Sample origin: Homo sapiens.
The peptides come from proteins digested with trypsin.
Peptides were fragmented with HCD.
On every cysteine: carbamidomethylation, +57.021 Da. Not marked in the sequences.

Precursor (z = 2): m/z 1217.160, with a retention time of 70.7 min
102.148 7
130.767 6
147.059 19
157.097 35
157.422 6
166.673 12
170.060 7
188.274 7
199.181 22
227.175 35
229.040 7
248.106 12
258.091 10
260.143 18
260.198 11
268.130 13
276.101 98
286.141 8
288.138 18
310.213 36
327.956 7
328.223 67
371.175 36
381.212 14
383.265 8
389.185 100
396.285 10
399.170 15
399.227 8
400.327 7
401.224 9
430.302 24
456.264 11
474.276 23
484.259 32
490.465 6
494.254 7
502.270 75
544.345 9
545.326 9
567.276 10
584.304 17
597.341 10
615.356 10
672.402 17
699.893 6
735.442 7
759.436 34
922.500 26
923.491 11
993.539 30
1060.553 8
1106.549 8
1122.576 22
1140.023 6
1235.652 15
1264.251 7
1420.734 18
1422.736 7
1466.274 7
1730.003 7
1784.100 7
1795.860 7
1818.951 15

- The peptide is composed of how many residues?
  23 residues.

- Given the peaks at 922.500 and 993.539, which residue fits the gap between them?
  The peaks are 71.039 apart, matching alanine (A) with residue mass 71.037.

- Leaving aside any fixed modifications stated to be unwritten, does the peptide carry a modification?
  Yes - carbamylation on the N-terminus.

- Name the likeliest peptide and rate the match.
  (+43.01)-IITMLPTSINAIEAYSGANGILK, very high

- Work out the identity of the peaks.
  y_2 (260.198); y_4 (430.302); y_5 (544.345); y_7 (672.402); y_8 (759.436); y_9 (922.500); y_10 (993.539); y_11 (1122.576); y_12 (1235.652); y_14 (1420.734); b_1 (157.097); b_4 (502.270); b_5 (615.356); b_17 (1818.951); b_4-H2O (484.259); b_5-H2O (597.341); a_4 (474.276); int PTS-H2O (268.130); int PTS (286.141); int PTSINA (584.304)

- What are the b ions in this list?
  b1, b4, b5 and b17.

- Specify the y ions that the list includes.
  y2, y4, y5, y7, y8, y9, y10, y11, y12 and y14.

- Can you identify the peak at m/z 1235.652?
  You are looking at y_12 at m/z 1235.652, which corresponds to the last 12 residues (IEAYSGANGILK), charge 1+.